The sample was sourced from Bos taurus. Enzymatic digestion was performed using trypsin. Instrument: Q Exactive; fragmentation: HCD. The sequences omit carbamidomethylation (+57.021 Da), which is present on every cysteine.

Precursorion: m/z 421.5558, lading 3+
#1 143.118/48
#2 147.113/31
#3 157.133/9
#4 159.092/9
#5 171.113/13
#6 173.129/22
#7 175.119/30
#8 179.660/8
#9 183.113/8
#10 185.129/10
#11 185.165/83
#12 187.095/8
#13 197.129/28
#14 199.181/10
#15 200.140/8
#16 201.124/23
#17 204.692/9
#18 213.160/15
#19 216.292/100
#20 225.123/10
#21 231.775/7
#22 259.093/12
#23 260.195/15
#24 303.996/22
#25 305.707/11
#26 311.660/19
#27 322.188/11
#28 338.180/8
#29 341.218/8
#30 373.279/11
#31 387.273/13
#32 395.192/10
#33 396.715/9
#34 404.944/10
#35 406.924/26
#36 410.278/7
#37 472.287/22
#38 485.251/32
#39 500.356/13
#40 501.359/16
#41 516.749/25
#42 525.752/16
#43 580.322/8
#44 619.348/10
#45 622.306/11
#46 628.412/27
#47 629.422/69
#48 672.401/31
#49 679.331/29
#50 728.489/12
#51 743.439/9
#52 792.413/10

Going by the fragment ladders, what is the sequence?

The 3+ precursor at m/z 421.5558 corresponds to a neutral mass of 1261.646 Da.

y series from the C-terminal end, starting value H2O + H+ (19.018):
y1 175.119: +156.101 = R
y2 322.188: +147.069 = F
y3 485.251: +163.063 = Y
y4 622.306: +137.055 = H
y5 679.331: +57.025 = G
y6 792.413: +113.082 = L/I
The whole peptide (MH+) lies 470.24 above the last y ion, matching a gap of unknown composition

Together the steps give {470.24}LGHYFR, with each open stretch written as its mass. Each L may be isoleucine.

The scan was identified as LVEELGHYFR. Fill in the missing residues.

470.24 = LVEE (calculated 470.238)
Calculated mass 1261.646 Da; observed 1261.646 Da.

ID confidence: confident, 99%
Matched peaks:
175.119  y(1)
322.188  y(2)
485.251  y(3)
622.306  y(4)
311.660  y(4)^2+
679.331  y(5)
792.413  y(6)
396.715  y(6)^2+
525.752  y(8)^2+
213.160  b(2)
516.749  y(8)-18^2+
185.165  a(2)
Probable co-eluting peptide: LVQLLVR [z=2] - b(3) 341.218, y(3) 387.273, y(4) 500.356, y(5) 628.412